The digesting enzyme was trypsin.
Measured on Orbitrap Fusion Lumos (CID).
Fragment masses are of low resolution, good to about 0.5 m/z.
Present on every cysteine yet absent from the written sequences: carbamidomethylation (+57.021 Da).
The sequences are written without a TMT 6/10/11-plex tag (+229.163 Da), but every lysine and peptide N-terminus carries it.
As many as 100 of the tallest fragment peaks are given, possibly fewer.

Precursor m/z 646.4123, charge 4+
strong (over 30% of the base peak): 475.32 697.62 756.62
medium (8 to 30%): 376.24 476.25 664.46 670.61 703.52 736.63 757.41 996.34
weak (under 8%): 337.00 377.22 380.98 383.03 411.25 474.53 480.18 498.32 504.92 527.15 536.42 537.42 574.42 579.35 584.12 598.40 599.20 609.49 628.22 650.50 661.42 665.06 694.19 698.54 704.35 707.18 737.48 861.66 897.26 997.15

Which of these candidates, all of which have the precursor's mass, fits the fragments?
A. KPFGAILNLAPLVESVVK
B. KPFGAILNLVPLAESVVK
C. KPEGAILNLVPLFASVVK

B, KPFGAILNLVPLAESVVK. Series b and y, matched ions: 9 for A, 11 for B and 6 for C.

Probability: 99%
Assigned peaks: y1 at 376.24; y1 iso1 at 377.22; y2 at 475.32; y2 iso1 at 476.25; y8++ at 536.42; y3 at 574.42; b9++ at 707.18; b10++ at 756.62; b15-H2O++ at 996.34